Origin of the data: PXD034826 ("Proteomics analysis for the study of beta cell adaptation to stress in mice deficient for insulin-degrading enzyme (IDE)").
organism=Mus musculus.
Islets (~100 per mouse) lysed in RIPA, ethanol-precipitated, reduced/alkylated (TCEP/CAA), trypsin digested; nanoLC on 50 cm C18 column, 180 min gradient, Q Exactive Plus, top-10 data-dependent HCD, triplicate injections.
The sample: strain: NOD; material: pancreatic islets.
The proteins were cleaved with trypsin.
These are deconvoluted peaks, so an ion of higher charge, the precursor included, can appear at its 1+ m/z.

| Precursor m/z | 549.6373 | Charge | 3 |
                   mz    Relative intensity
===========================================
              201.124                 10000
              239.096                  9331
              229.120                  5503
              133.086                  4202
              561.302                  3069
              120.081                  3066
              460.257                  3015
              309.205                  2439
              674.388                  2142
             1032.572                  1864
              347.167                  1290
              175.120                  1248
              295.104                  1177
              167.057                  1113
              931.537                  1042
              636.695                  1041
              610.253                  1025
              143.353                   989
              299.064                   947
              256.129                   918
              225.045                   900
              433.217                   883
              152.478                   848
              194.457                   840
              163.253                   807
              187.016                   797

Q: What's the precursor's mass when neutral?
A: A neutral mass of 1645.890 Da follows from (m/z − 1.00728) × 3.

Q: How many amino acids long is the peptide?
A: 16 amino acid residues.

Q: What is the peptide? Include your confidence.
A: DLVSSLTSGLLTIGDR - secure, 99%

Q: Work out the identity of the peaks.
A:
* 175.120 = y(1)
* 201.124 = a(2)
* 229.120 = b(2)
* 347.167 = y(3)
* 460.257 = y(4)
* 561.302 = y(5)
* 674.388 = y(6)
* 931.537 = y(9)
* 1032.572 = y(10)

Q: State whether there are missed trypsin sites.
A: None.

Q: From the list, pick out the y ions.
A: y1, y3, y4, y5, y6, y9 and y10.

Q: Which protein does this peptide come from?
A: ATP-citrate synthase (Acly, Q91V92), residues 909 to 924.

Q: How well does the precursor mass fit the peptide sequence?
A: Calculated m/z: 549.6368; error: +0.9 ppm.